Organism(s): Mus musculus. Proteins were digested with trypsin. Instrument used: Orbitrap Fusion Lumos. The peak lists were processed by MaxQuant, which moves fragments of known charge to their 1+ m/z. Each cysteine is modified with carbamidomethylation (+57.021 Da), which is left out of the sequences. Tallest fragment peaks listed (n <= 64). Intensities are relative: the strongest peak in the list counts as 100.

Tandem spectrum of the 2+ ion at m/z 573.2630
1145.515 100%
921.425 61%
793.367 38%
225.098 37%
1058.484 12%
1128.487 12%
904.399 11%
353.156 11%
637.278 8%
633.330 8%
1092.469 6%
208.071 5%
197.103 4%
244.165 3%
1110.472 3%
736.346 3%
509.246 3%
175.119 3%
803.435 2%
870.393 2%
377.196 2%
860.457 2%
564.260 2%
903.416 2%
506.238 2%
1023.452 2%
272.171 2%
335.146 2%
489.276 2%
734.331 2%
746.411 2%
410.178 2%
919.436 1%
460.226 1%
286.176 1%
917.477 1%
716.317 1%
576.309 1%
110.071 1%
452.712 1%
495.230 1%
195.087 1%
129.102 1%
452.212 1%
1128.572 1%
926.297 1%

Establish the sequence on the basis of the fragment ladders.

Precursor m/z 573.2630, charge 2+, neutral mass 1144.511 Da.

Reading the y ions from the C-terminus, with water plus a proton (19.018) as the start:
y1 175.119: +156.101 = R
y3 377.196: +202.077 = a mass that would fit A + M, or D + S, or T + T
y4 506.238: +129.042 = E
y5 637.278: +131.040 = M
y6 736.346: +99.068 = V
y7 793.367: +57.021 = G
y8 921.425: +128.058 = Q
y9 1058.484: +137.059 = H
Beyond the last y ion, up to the whole peptide (MH+): 87.03 = S

b-ion series, N-terminus onward, starting at 1.007 (a proton):
b2 225.098: +224.091 = a mass that would fit H + S
b3 353.156: +128.058 = Q
b4 410.178: +57.022 = G
b5 509.246: +99.068 = V

Together the steps give SHQGVME<202.077>R, with each open stretch written as its mass.

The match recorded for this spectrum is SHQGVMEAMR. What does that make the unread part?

AM weighs 202.078, for the gap of 202.077.
Its calculated mass is 1144.512 Da, and the precursor gives 1144.511.

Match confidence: high
Peak labels:
* 110.07 = imm. H
* 175.12 = y1
* 197.10 = a2
* 225.10 = b2
* 335.15 = b3-18
* 353.16 = b3
* 377.20 = y3
* 410.18 = b4
* 452.21 = y8-18^2+
* 506.24 = y4
* 509.25 = b5
* 564.26 = precursor-18^2+
* 637.28 = y5
* 736.35 = y6
* 793.37 = y7
* 903.42 = y8-18
* 904.40 = y8-17
* 921.43 = y8
* 1058.48 = y9
* 1145.52 = precursor